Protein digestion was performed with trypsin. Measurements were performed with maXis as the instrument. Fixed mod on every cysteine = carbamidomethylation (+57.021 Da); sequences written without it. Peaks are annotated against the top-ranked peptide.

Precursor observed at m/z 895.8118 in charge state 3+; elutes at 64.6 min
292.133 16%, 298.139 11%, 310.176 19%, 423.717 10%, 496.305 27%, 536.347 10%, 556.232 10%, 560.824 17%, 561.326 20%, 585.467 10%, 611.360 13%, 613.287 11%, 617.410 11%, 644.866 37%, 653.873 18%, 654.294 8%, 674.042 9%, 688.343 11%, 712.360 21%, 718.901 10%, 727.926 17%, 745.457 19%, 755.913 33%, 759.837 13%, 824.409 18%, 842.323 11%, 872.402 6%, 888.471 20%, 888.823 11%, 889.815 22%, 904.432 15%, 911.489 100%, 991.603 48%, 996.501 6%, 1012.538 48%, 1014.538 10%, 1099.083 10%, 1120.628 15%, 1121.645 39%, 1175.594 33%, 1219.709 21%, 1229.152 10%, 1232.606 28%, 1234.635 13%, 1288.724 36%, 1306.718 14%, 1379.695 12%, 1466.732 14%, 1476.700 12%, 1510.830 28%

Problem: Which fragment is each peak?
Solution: 310.18 y2 +YK, 536.35 y4 +LI, 911.49 y7 +PDY, 1012.54 y8 +T, 1175.59 y9 +Y, 1232.61 y10 +G, 1379.70 y11 +F, 1466.73 y12 +S, 617.41 b6, 745.46 b7 +Q, 991.60 b9 +FV, 1120.63 b10 +E, 1219.71 b11 +V, 1306.72 b12 +S, 1510.83 b14 +FG, 1229.15 y21-H2O^2, 1288.72 b12-H2O, 889.82 precursor-H2O^3

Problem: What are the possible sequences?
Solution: LPPPVLQFVEVSFGYTPDYLIYK
Certainty: 98%

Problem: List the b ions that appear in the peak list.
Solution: b6, b7, b9, b10, b11, b12 and b14.

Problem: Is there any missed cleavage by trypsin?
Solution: There are none.

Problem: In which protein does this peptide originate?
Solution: ABC transporter F family member 1 (ABCF1, Q9FJH6), residues 375 to 397.

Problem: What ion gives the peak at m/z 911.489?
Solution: The peak at m/z 911.489 belongs to y7, i.e. the last 7 residues (PDYLIYK), charge 1+.